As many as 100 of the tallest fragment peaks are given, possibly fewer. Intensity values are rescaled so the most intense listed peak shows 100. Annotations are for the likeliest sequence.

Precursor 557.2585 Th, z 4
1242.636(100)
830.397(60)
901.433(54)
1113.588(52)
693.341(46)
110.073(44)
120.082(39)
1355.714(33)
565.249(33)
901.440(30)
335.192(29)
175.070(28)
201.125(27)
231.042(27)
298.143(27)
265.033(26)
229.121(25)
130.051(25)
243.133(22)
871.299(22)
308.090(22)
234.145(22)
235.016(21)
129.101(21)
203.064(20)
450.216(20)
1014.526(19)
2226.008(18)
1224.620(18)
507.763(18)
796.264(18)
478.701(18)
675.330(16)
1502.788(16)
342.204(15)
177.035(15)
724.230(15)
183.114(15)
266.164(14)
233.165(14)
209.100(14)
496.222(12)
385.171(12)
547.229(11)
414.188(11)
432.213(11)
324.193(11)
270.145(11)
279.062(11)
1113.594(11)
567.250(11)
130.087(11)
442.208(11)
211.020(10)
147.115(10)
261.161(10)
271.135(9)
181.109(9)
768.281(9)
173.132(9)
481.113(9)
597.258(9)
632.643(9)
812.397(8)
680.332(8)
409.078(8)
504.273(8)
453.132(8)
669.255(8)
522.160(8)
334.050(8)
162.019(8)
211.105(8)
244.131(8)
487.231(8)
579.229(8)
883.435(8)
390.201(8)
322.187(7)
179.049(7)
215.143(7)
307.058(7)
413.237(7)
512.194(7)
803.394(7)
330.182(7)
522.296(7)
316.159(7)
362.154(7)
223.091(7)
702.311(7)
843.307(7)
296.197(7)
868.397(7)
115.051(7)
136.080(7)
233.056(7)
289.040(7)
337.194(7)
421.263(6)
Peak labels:
y1 147.115
y2 234.145
y3 335.192
y4 450.216
y5 565.249
y6 693.341
y7 830.397
y8 901.440
y9 1014.526
y9(2+) 507.763
y10 1113.588
y11 1242.636
y12 1355.714
y13 1502.788
y15(3+) 675.330
b2 203.064
b4 724.230
b5 871.299
y1-18 129.101
y1-17 130.087
y4-18 432.213
y5-18 547.229
y7-18 812.397
y8-18 883.435
y11-18 1224.620
b3-18 298.143
a2 175.070
a5 843.307
precursor 2226.008
SL-18 internal 183.114
SL internal 201.125
EV internal 229.121
FI-28 internal 233.165
IE internal 243.133
KD internal 244.131
FI internal 261.161
HK internal 266.164
IAH internal 322.187
IEV-18 internal 324.193
IEV internal 342.204
FIE internal 390.201
EVIA internal 413.237
imm H 110.073
imm F 120.082
Possible peptides:
1. DSLC[+305.0682]FIEVIAHKDDTSK [probable, 90%]
Chemical formula: C93H148N24O35S2
Theoretical neutral mass: 2224.9980 Da
Error: +3.1 ppm
Explained intensity: 62%
Cleavages seen: 14 of 16
Measured neutral mass: 2225.005 Da

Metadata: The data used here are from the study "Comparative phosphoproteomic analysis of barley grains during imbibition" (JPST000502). The sample: organism: Hordeum vulgare; strain: Golden Promise; material: embryo; extract: phosphopeptide enrichment (HAMMOC, titania). Cleavage enzyme: trypsin. What were the spectra measured on? TripleTOF 5600.